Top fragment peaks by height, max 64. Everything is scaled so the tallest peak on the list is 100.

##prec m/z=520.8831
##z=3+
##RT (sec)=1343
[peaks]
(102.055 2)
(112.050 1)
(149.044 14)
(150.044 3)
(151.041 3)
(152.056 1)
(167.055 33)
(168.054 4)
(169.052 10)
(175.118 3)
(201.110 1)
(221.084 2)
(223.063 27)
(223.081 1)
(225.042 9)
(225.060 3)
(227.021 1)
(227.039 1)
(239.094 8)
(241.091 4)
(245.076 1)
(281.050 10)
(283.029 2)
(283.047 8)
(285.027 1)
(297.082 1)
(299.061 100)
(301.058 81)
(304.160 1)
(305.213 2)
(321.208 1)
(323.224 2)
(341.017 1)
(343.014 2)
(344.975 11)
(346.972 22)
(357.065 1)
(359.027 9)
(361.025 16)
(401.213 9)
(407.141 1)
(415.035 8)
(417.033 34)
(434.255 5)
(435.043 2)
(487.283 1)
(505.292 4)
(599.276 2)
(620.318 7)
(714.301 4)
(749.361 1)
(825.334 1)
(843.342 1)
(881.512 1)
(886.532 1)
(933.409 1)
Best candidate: [TMTpro]-EADEDS[Phospho]EPER
Posterior probability: 0.90
Chemical formula: C53[13C]7H95N14[15N]2O30P
Calculated monoisotopic mass: 1559.6313 Da
Precursor error: -2.5 ppm
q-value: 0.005
Precursor neutral mass: 1559.627 Da
Residues the ladder does not order: D5-E7
Fragment matches: Imm-E (102.055), y1 (175.118), y3++ (201.110), y2 (304.160), tag ion (305.213), y3 (401.213), b1 (434.255), b2-H2O (487.283), b2 (505.292), y5-H3PO4 (599.276), b3 (620.318), y6-H3PO4 (714.301), b4 (749.361), y7-H3PO4 (843.342), b6-H3PO4 (933.409)

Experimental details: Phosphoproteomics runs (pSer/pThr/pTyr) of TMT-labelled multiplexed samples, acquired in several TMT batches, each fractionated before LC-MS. Recorded for this sample: fraction: 1. Digestion enzyme: trypsin. Precursor fragmentation: HCD.